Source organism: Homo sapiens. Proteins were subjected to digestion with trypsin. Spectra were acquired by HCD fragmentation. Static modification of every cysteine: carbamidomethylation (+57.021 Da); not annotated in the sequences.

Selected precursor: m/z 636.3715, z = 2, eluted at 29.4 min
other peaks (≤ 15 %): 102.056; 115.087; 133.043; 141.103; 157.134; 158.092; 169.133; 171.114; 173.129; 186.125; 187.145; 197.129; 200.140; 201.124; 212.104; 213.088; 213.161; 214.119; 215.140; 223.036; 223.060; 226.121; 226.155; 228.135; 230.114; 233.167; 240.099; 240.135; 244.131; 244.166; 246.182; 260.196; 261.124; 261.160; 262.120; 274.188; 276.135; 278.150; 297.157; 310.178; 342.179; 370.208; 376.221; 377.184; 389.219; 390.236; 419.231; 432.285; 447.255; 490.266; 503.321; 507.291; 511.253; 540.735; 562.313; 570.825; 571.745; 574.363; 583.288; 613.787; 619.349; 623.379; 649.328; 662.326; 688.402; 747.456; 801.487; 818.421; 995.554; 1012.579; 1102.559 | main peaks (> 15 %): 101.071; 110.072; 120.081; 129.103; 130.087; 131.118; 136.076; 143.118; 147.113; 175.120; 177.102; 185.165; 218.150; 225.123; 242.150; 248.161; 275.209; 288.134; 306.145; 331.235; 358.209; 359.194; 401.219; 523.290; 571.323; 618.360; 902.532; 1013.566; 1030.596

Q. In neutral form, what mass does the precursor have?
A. The value is 1270.728 Da, the product of (m/z − 1.00728) and 2.

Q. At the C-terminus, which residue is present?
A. Lysine [K].

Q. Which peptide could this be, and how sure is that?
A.
- LQQTLNALN(deam)KK (99%)

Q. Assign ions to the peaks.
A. 101.071: Q immonium | 129.103: y1-H2O | 130.087: y1-NH3 | 147.113: y1 | 225.123: b2-NH3 | 242.150: b2 | 275.209: y2 | 370.208: b3 | 390.236: y3 | 503.321: y4 | 507.291: y9-NH3²⁺ | 570.825: y10-H2O²⁺ | 574.363: y5 | 688.402: y6 | 801.487: y7 | 902.532: y8 | 1012.579: y9-H2O | 1013.566: y9-NH3 | 1030.596: y9

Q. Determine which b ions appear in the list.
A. b2 and b3.

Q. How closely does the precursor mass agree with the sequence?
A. The m/z should be 636.3695 in theory, so the error is +3.1 ppm.